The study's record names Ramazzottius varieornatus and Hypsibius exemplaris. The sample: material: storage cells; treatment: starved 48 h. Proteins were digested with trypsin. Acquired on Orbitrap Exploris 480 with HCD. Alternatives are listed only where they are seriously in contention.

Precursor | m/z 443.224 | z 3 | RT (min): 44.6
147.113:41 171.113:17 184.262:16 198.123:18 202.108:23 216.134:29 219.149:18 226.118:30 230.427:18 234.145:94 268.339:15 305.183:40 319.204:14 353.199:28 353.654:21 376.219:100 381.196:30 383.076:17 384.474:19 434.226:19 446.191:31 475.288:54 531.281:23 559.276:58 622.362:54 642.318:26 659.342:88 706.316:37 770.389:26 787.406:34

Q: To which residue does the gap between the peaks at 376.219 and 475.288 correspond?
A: For a gap of 99.069, the match is valine (V), with residue mass 99.068.

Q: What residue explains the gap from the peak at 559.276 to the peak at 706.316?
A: That is a gap of 147.040, so it matches methionine (M) with oxidation (residue mass 147.035).

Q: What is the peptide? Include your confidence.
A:
- SKDDIM(ox)FVAASK (0.99)

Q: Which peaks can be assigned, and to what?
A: {"y1": 147.113, "VA internal": 171.113, "b2-H2O": 198.123, "b2": 216.134, "y2": 234.145, "y3": 305.183, "b6²⁺": 353.654, "y4": 376.219, "b4": 446.191, "y5": 475.288, "a5": 531.281, "b5": 559.276, "y6": 622.362, "b6": 706.316}

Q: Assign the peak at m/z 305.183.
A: The signal at m/z 305.183 corresponds to y3, namely the last 3 residues (ASK), charge 1+.

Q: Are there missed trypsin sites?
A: After K2; 1 in total.